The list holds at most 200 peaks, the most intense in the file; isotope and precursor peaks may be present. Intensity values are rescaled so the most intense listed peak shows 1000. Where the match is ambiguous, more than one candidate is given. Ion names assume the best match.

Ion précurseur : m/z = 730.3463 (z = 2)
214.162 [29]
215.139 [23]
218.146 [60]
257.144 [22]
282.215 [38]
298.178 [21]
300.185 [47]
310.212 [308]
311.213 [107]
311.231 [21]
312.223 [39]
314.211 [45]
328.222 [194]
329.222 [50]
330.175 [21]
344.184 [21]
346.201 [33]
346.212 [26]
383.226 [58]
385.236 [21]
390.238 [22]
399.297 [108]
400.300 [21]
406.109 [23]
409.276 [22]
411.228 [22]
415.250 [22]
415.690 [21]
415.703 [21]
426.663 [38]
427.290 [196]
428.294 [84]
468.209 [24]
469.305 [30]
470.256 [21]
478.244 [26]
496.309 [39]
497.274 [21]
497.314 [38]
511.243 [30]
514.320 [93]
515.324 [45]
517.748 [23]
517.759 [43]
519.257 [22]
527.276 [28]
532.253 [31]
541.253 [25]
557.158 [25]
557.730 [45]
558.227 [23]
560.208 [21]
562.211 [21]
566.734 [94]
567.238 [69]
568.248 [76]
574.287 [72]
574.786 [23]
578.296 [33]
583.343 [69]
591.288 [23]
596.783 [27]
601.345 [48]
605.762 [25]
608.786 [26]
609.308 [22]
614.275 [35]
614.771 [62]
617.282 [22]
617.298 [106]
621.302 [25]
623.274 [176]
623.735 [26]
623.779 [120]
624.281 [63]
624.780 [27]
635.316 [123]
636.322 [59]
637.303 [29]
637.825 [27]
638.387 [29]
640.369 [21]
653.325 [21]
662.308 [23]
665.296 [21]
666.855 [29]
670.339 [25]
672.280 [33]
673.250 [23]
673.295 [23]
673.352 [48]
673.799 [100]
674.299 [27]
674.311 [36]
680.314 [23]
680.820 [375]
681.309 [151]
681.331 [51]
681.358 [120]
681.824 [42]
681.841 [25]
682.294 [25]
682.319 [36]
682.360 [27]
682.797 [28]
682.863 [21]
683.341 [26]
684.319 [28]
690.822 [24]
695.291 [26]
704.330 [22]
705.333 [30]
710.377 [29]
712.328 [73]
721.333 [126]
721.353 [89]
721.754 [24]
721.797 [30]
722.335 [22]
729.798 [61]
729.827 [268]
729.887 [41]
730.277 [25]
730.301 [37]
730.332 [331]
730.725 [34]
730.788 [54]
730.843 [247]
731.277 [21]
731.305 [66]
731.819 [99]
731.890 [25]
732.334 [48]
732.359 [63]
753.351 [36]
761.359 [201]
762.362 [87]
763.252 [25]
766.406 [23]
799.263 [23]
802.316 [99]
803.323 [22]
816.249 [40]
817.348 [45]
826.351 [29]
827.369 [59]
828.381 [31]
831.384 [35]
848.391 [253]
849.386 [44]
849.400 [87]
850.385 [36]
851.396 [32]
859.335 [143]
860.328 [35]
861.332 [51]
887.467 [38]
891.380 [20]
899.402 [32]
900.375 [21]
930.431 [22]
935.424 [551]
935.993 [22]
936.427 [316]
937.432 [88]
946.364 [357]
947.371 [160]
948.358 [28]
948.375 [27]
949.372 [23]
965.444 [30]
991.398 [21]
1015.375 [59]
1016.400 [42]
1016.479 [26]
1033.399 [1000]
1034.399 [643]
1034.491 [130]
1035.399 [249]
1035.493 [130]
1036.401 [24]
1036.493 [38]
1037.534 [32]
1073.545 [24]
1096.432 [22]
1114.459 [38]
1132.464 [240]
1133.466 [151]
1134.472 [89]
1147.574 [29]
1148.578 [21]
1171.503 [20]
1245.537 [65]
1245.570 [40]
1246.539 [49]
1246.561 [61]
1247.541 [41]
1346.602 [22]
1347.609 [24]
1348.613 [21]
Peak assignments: 218.15 is y(2)+ | 346.21 is y(4)+ | 578.30 is y(6)+ | 635.32 is y(7)+ | 802.32 is y(8)+ | 859.34 is y(9)+ | 946.36 is y(10)+ | 1033.40 is y(11)+ | 1132.46 is y(12)+ | 566.73 is y(12)++ | 1245.54 is y(13)+ | 623.27 is y(13)++ | 1346.60 is y(14)+ | 673.80 is y(14)++ | 215.14 is b(2)+ | 328.22 is b(3)+ | 427.29 is b(4)+ | 514.32 is b(5)+ | 601.35 is b(6)+ | 1171.50 is b(12)+ | 617.30 is y(7)-H2O+ | 704.33 is y(8)-H3PO4+ | 761.36 is y(9)-H3PO4+ | 848.39 is y(10)-H3PO4+ | 935.42 is y(11)-H3PO4+ | 1015.38 is y(11)-H2O+ | 468.21 is y(11)-H3PO4++ | 1034.49 is y(12)-H3PO4+ | 1114.46 is y(12)-H2O+ | 517.75 is y(12)-H3PO4++ | 557.73 is y(12)-H2O++ | 1147.57 is y(13)-H3PO4+ | 574.29 is y(13)-H3PO4++ | 614.28 is y(13)-H2O++ | 614.77 is y(13)-NH3++ | 665.30 is y(14)-NH3++ | 310.21 is b(3)-H2O+ | 409.28 is b(4)-H2O+ | 496.31 is b(5)-H2O+ | 583.34 is b(6)-H2O+ | 640.37 is b(7)-H2O+ | 965.44 is b(10)-H2O+ | 399.30 is a(4)+ | 681.36 is p-H3PO4++ | 721.33 is p-H2O++ | 311.21 is b(3)-H2O+ isotope | 329.22 is b(3)+ isotope | 400.30 is a(4)+ isotope | 428.29 is b(4)+ isotope | 515.32 is b(5)+ isotope | 558.23 is y(12)-H2O++ isotope | 567.24 is y(12)++ isotope | 574.79 is y(13)-H3PO4++ isotope | 623.78 is y(13)++ isotope | 624.28 is y(13)++ 2nd isotope | 624.78 is y(13)++ 3rd isotope | 636.32 is y(7)+ isotope | 674.30 is y(14)++ isotope | 762.36 is y(9)-H3PO4+ isotope | 803.32 is y(8)+ isotope | 849.40 is y(10)-H3PO4+ isotope | 936.43 is y(11)-H3PO4+ isotope | 937.43 is y(11)-H3PO4+ 2nd isotope | 947.37 is y(10)+ isotope | 948.38 is y(10)+ 2nd isotope | 949.37 is y(10)+ 3rd isotope | 1034.40 is y(11)+ isotope | 1035.40 is y(11)+ 2nd isotope | 1035.49 is y(12)-H3PO4+ isotope | 1036.40 is y(11)+ 3rd isotope | 1036.49 is y(12)-H3PO4+ 2nd isotope | 1133.47 is y(12)+ isotope | 1134.47 is y(12)+ 2nd isotope | 1148.58 is y(13)-H3PO4+ isotope | 1246.54 is y(13)+ isotope | 1247.54 is y(13)+ 2nd isotope | 1347.61 is y(14)+ isotope | 1348.61 is y(14)+ 2nd isotope
Best hit: ITLVSSGS[Phospho]GTMGAAK (very high, 99%)
PTMs: phosphorylation on S8 | Molecular formula: C57H103N16O24PS | Calculated monoisotopic mass: 1458.6789 Da | Mass error: -0.6 ppm | Cleavages seen: 12 of 14 | Observed mass: 1458.678 Da | Order not fixed by the main ion series: T10-M11, A14-K15

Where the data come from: Source species: Homo sapiens. The digesting enzyme was trypsin. The mass spectrometer was autoflex.